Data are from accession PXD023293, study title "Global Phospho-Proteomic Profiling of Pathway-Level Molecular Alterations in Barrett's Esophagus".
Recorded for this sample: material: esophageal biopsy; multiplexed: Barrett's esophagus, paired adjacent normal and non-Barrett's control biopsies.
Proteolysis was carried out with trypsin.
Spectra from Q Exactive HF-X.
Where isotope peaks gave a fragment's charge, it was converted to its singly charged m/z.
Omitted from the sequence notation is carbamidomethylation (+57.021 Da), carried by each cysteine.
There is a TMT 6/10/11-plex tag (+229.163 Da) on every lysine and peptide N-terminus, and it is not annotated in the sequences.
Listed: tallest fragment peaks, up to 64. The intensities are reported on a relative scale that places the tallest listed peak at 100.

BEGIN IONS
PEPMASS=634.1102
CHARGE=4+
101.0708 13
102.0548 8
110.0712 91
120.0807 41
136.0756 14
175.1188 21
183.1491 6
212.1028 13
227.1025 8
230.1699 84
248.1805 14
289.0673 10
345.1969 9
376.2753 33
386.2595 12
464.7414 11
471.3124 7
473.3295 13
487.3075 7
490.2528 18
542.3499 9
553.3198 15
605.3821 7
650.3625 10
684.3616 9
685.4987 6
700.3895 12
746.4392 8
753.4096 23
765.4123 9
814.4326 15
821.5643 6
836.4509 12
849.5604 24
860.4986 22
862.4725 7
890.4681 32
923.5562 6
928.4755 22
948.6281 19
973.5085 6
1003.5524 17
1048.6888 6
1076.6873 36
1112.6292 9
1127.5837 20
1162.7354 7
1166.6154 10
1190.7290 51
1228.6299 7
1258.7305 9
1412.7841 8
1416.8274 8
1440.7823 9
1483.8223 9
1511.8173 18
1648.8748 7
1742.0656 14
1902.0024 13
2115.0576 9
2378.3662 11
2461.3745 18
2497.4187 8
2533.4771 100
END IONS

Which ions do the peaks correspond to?
175.1188 -> y1 +R; 650.3625 -> y5; 860.4986 -> y7 +PL; 849.5604 -> b3 +KYV; 948.6281 -> b4 +V; 1076.6873 -> b5 +Q; 1190.7290 -> b6 +N; 1416.8274 -> b8 +PE; 1228.6299 -> y10-H2O; 821.5643 -> a3; 1048.6888 -> a5; 1162.7354 -> a6; 101.0708 -> Q immonium; 102.0548 -> E immonium; 120.0807 -> F immonium; 136.0756 -> Y immonium; 230.1699 -> intact tag

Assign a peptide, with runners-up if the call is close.
KYVVQNPEQEPLSQFLR (very strong, 99%)

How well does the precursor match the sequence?
The deviation from the calculated m/z of 634.1099 is +0.4 ppm.

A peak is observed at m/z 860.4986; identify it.
m/z 860.4986, ion y7, the last 7 residues (PLSQFLR), charge 1+.

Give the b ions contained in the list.
b3, b4, b5, b6 and b8.

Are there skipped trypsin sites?
Missed cleavage count: 1; located after K1.